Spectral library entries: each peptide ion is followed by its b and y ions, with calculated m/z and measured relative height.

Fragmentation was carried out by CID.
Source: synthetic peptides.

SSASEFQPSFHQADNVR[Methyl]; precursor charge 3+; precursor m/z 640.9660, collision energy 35
• 189.135 | 1 y1
• 246.108 | 1 b3
• 288.203 | 1 y2
• 333.140 | 2 b4
• 402.246 | 2 y3
• 427.217 | 5 y7²⁺
• 462.183 | 7 b5
• 500.752 | 1 y8²⁺
• 517.273 | 3 y4
• 544.268 | 4 y9²⁺
• 588.310 | 3 y5
• 592.794 | 100 y10²⁺
• 603.265 | 2 b11²⁺
• 609.251 | 12 b6
• 656.823 | 10 y11²⁺
• 702.813 | 3 b13²⁺
• 716.369 | 1 y6
• 730.357 | 93 y12²⁺
• 737.310 | 11 b7
• 794.879 | 32 y13²⁺
• 817.348 | 1 b15²⁺
• 838.395 | 40 y14²⁺
• 853.427 | 1 y7
• 866.882 | 1 b16²⁺
• 873.913 | 33 y15²⁺
• 917.429 | 1 y16²⁺
• 1184.581 | 1 y10

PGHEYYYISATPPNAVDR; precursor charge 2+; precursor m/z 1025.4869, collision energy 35
• 421.183 | 5 b4
• 460.251 | 1 y4
• 574.294 | 1 y5
• 584.246 | 9 b5
• 671.347 | 4 y6
• 747.310 | 16 b6
• 768.400 | 100 y7
• 831.383 | 1 b15²⁺
• 869.448 | 33 y8
• 879.920 | 1 y15²⁺
• 910.373 | 25 b7
• 938.431 | 2 b17²⁺
• 940.485 | 16 y9
• 948.450 | 13 y16²⁺
• 976.961 | 2 y17²⁺
• 1110.489 | 14 b9
• 1140.601 | 18 y11
• 1181.526 | 23 b10
• 1282.574 | 76 b11
• 1303.664 | 22 y12
• 1466.727 | 15 y13
• 1629.791 | 11 y14
• 1758.833 | 4 y15
• 1760.828 | 2 b16
• 1875.855 | 6 b17

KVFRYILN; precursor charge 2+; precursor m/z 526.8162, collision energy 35
• 228.171 | 4 b2
• 246.145 | 19 y2
• 359.229 | 2 y3
• 375.239 | 2 b3
• 404.247 | 16 b6²⁺
• 413.235 | 2 y6²⁺
• 460.789 | 100 b7²⁺
• 462.769 | 4 y7²⁺
• 678.393 | 6 y5
• 694.404 | 4 b5
• 807.488 | 27 b6
• 825.462 | 36 y6
• 920.572 | 25 b7
• 924.530 | 39 y7

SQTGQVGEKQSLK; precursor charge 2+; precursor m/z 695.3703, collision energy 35
• 216.098 | 10 b2
• 317.146 | 7 b3
• 347.229 | 13 y3
• 395.227 | 3 y7²⁺
• 444.761 | 3 y8²⁺
• 458.230 | 13 b9²⁺
• 475.287 | 10 y4
• 502.226 | 17 b5
• 508.790 | 20 y9²⁺
• 522.259 | 7 b10²⁺
• 537.301 | 23 y10²⁺
• 565.775 | 10 b11²⁺
• 587.825 | 57 y11²⁺
• 601.294 | 40 b6
• 603.382 | 27 y5
• 622.318 | 10 b12²⁺
• 651.854 | 10 y12²⁺
• 658.315 | 20 b7
• 732.425 | 13 y6
• 787.358 | 13 b8
• 789.446 | 100 y7
• 888.515 | 37 y8
• 915.453 | 10 b9
• 1016.573 | 10 y9
• 1043.512 | 13 b10
• 1073.595 | 23 y10
• 1130.544 | 10 b11
• 1174.643 | 37 y11
• 1243.628 | 23 b12

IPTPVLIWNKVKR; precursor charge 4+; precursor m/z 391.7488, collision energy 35
• 211.144 | 1 b2
• 277.505 | 1 y6³⁺
• 315.199 | 7 y7³⁺
• 322.714 | 1 y5²⁺
• 352.894 | 7 y8³⁺
• 409.245 | 2 b4
• 415.753 | 18 y6²⁺
• 418.268 | 3 y10³⁺
• 451.950 | 12 y11³⁺
• 472.295 | 22 y7²⁺
• 484.301 | 100 y12³⁺
• 508.313 | 9 b5
• 528.837 | 18 y8²⁺
• 621.397 | 7 b6
• 626.898 | 8 y10²⁺

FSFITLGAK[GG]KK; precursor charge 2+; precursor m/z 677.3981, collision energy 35
• 235.108 | 5 b2
• 275.208 | 5 y2
• 379.748 | 1 y6²⁺
• 382.176 | 15 b3
• 430.272 | 8 y7²⁺
• 486.814 | 15 y8²⁺
• 495.260 | 6 b4
• 517.346 | 13 y3
• 560.348 | 69 y9²⁺
• 588.383 | 18 y4
• 596.308 | 9 b5
• 603.864 | 25 y10²⁺
• 645.404 | 100 y5
• 709.392 | 6 b6
• 758.488 | 43 y6
• 766.413 | 2 b7
• 837.451 | 2 b8
• 859.536 | 90 y7
• 972.620 | 19 y8
• 1079.588 | 9 b9
• 1119.688 | 6 y9
• 1206.720 | 4 y10
• 1207.683 | 9 b10

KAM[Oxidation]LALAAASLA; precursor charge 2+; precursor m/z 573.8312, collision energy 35
• 203.139 | 4 y2
• 290.171 | 4 y3
• 361.208 | 4 y4
• 429.249 | 9 b9²⁺
• 432.245 | 4 y5
• 460.259 | 2 b4
• 472.765 | 32 b10²⁺
• 503.282 | 6 y6
• 529.307 | 100 b11²⁺
• 531.296 | 9 b5
• 616.366 | 4 y7
• 644.380 | 11 b6
• 715.417 | 9 b7
• 786.454 | 9 b8
• 857.491 | 13 b9
• 944.523 | 36 b10

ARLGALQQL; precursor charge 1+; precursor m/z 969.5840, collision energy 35
• 398.251 | 7 b4
• 469.288 | 14 b5
• 582.372 | 29 b6
• 710.431 | 64 b7
• 742.446 | 21 y7
• 838.489 | 100 b8
• 898.547 | 7 y8

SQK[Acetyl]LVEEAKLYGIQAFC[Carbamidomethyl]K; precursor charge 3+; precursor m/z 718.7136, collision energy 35
• 216.098 | 3 b2
• 307.143 | 2 y2
• 327.157 | 2 y5²⁺
• 383.699 | 2 y6²⁺
• 386.203 | 16 b3
• 454.212 | 5 y3
• 464.243 | 1 b8²⁺
• 493.742 | 4 y8²⁺
• 499.287 | 7 b4
• 525.249 | 10 y4
• 528.290 | 3 b9²⁺
• 550.284 | 3 y9²⁺
• 584.832 | 8 b10²⁺
• 598.356 | 10 b5
• 614.331 | 5 y10²⁺
• 649.850 | 11 y11²⁺
• 653.308 | 13 y5
• 666.364 | 9 b11²⁺
• 694.875 | 8 b12²⁺
• 727.398 | 3 b6
• 751.417 | 4 b13²⁺
• 766.392 | 5 y6
• 778.893 | 33 y13²⁺
• 815.446 | 5 b14²⁺
• 823.413 | 30 y7
• 828.427 | 39 y14²⁺
• 850.965 | 5 b15²⁺
• 856.441 | 5 b7
• 884.969 | 60 y15²⁺
• 924.499 | 3 b16²⁺
• 927.478 | 9 b8
• 970.021 | 100 y16²⁺
• 986.476 | 17 y8
• 1004.514 | 7 b17²⁺
• 1034.051 | 2 y17²⁺
• 1055.573 | 3 b9
• 1099.560 | 6 y9
• 1168.657 | 4 b10
• 1331.721 | 2 b11

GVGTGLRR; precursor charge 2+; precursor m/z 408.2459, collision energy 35
• 157.097 | 11 b2
• 175.119 | 32 y1
• 214.119 | 3 b3
• 251.166 | 3 y4²⁺
• 301.690 | 11 y5²⁺
• 315.166 | 11 b4
• 321.190 | 12 b7²⁺
• 330.201 | 100 y6²⁺
• 331.220 | 32 y2
• 372.188 | 10 b5
• 379.735 | 88 y7²⁺
• 444.304 | 6 y3
• 485.272 | 38 b6
• 501.326 | 8 y4
• 602.373 | 4 y5
• 641.373 | 26 b7
• 659.395 | 29 y6

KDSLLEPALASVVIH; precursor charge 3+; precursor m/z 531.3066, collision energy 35
• 156.077 | 3 y1
• 269.161 | 8 y2
• 277.668 | 4 y5²⁺
• 313.187 | 12 y6²⁺
• 343.690 | 3 b6²⁺
• 368.229 | 33 y3
• 369.729 | 15 y7²⁺
• 392.216 | 13 b7²⁺
• 405.248 | 1 y8²⁺
• 427.735 | 26 b8²⁺
• 453.774 | 92 y9²⁺
• 467.298 | 32 y4
• 484.277 | 51 b9²⁺
• 518.295 | 7 y10²⁺
• 519.795 | 68 b10²⁺
• 554.330 | 100 y5
• 557.329 | 20 b5
• 563.311 | 25 b11²⁺
• 574.837 | 1 y11²⁺
• 612.845 | 11 b12²⁺
• 625.367 | 83 y6
• 662.380 | 8 b13²⁺
• 686.372 | 61 b6
• 718.922 | 7 b14²⁺
• 732.409 | 1 y14²⁺
• 738.451 | 19 y7
• 809.488 | 3 y8
• 854.462 | 46 b8
• 906.541 | 5 y9
• 967.546 | 14 b9
• 1038.583 | 3 b10